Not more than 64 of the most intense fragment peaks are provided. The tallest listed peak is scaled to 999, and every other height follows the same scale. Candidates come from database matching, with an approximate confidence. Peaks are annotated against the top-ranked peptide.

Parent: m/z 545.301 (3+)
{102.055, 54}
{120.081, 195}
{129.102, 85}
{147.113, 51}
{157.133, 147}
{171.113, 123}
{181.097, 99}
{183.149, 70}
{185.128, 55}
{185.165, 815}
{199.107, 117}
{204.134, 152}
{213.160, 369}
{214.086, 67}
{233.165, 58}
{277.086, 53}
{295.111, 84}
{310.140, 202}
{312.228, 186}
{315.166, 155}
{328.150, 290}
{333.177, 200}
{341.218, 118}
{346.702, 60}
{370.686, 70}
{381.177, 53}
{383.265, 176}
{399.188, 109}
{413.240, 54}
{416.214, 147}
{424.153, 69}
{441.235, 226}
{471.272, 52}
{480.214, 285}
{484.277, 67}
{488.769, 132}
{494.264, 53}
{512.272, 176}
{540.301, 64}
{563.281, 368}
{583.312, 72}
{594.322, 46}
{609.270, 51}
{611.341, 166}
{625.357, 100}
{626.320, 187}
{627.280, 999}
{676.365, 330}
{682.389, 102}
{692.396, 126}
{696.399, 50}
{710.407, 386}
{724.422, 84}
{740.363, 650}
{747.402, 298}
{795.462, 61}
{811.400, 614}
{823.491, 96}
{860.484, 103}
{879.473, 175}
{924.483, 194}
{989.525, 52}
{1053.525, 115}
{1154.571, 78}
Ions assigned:
ion	m/z
y1	147.113
y2	204.134
y3	333.177
y4	480.214
y5	627.280
y6	740.363
y6²⁺	370.686
y7	811.400
y8	924.483
y9	1053.525
y10	1154.571
y11²⁺	626.320
b2	213.160
b3	312.228
b4	383.265
b7	710.407
b8	823.491
y1-H2O	129.102
y3-H2O	315.166
y4-CH4SO	416.214
y5-CH4SO	563.281
y5-H2O	609.270
y6-CH4SO	676.365
y7-CH4SO	747.402
y8-CH4SO	860.484
y9-CH4SO	989.525
y11-CH4SO²⁺	594.322
b7-H2O	692.396
a2	185.165
internal LA-CO	157.133
internal VA	171.113
internal PT-H2O	181.097
internal LA	185.128
internal PT	199.107
internal M[Oxidation]E	277.086
internal FM[Oxidation]	295.111
internal PTE-H2O	310.140
internal PTE	328.150
internal APTE	399.188
internal FM[Oxidation]E	424.153
internal PTEL	441.235
internal PTELA	512.272
internal PTELAI	625.357
immonium E	102.055
immonium F	120.081
ID: LVVAPTELAIFM[Oxidation]EGK (99%)
Calculated monoisotopic mass: 1632.8797 Da
Share of listed intensity explained: 86%
Backbone bonds with an ion: 13 of 14
Species: Pisum sativum
Precursor neutral mass: 1632.881 Da
Residues the ladder does not order: L1-V2

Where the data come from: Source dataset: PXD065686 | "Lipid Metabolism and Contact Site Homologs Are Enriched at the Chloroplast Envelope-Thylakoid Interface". organism=Lathyrus oleraceus. The study asks how lipids move from the chloroplast envelope to the thylakoid membrane, testing for direct membrane contacts. Pea chloroplast membranes were split into inner envelope and thylakoid fractions and then separated on continuous sucrose gradients. Serial gradient fractions were profiled by proteomics to find proteins enriched in an intermediate-density membrane population. Sample details: material: chloroplast membrane fraction; extract: sucrose gradient membrane fraction, in-gel tryptic digest. Proteolysis: trypsin. Instrument of acquisition: Orbitrap Eclipse.